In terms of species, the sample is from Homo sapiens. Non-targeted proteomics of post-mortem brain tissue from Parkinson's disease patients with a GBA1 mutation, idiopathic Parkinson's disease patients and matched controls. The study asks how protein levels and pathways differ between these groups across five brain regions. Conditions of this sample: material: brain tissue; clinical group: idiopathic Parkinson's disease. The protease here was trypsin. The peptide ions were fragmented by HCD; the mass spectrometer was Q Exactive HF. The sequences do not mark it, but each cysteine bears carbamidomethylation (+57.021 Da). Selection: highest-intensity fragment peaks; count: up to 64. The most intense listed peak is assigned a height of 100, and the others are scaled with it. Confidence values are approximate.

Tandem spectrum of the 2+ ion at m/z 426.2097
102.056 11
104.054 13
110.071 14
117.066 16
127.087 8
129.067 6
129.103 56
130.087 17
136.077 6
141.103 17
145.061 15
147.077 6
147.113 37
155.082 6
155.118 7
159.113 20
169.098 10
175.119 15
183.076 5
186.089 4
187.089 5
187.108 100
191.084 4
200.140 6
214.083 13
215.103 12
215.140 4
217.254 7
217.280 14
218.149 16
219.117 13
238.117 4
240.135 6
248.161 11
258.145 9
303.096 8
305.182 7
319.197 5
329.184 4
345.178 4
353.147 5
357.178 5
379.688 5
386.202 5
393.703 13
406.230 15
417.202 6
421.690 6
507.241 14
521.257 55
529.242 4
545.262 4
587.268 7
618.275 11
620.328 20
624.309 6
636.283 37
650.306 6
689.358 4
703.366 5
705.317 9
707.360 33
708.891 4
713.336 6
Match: GSSVDSATK
Match probability: 99%
Competing matches: -
Modified residues: none
Molecular formula: C33H58N10O16
Theoretical neutral mass: 850.4032 Da
Precursor error: +1.9 ppm
Explained intensity: 37%
Cleavages seen: 7 of 8
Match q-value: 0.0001
Order taken from the database: G1-S2
Peak annotations: 117.066: a2; 129.103: y1-18; 130.087: y1-17; 145.061: b2; 147.113: y1; 214.083: b3-18; 248.161: y2; 319.197: y3; 345.178: y7-18^2; 406.230: y4; 417.202: parent-18^2; 521.257: y5; 620.328: y6; 707.360: y7